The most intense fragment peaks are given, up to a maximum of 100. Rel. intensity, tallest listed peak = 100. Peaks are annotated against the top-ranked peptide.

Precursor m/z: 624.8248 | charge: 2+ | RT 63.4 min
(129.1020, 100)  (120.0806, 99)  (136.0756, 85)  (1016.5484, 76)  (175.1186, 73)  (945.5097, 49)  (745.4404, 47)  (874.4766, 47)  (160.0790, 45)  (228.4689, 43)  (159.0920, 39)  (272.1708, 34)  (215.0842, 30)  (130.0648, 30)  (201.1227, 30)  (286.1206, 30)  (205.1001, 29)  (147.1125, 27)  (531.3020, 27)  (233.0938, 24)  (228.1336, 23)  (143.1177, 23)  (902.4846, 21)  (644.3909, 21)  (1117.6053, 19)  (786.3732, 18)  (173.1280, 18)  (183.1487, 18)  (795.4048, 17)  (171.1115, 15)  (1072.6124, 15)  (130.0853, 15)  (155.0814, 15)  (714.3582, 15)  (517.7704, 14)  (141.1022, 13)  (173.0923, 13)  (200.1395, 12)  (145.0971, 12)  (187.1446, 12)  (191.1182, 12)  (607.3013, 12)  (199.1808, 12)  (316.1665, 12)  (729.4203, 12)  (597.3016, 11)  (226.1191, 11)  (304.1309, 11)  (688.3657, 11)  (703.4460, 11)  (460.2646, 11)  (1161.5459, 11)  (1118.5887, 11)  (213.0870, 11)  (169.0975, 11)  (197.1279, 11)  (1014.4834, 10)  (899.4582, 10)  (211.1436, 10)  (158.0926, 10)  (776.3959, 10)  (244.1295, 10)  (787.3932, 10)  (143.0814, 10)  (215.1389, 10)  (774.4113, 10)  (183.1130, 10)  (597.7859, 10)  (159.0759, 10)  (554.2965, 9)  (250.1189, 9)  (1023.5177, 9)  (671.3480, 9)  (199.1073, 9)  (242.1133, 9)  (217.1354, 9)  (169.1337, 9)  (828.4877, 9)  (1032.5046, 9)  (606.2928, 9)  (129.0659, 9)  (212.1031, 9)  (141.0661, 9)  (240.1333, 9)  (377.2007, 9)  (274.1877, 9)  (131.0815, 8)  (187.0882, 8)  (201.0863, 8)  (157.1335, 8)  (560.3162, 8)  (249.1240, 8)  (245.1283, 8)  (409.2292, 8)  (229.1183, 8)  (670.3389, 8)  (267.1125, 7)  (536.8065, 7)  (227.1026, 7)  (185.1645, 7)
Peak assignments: 175.1186 (y1+); 274.1877 (y2+); 460.2646 (y3+); 531.3020 (y4+); 644.3909 (y5+); 745.4404 (y6+); 874.4766 (y7+); 945.5097 (y8+); 1016.5484 (y9+); 1117.6053 (y10+); 233.0938 (b2+); 304.1309 (b3+); 158.0926 (y1-NH3+); 215.0842 (b2-H2O+); 286.1206 (b3-H2O+); 205.1001 (a2+); 226.1191 (internal TAA-H2O); 244.1295 (internal TAA); 159.0920 (W immonium)
First choice: MTAAETIAWVR
Confidence: 0.99
Modifications: none
Elemental formula: C55H89N15O16S
Share of listed intensity explained: 31%
Cleavages seen: 10 of 10
Precursor neutral mass: 1247.635 Da
Order taken from the database: none

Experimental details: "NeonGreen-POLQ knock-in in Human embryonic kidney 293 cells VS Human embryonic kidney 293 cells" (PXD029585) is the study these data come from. The sample is from Homo sapiens. Conditions of this sample: strain: HEK-293T; material: nuclear extract; extract: mNeonGreen-Trap immunoprecipitation. Digestion protease: trypsin. Spectra were recorded on Orbitrap Exploris 480 using HCD fragmentation.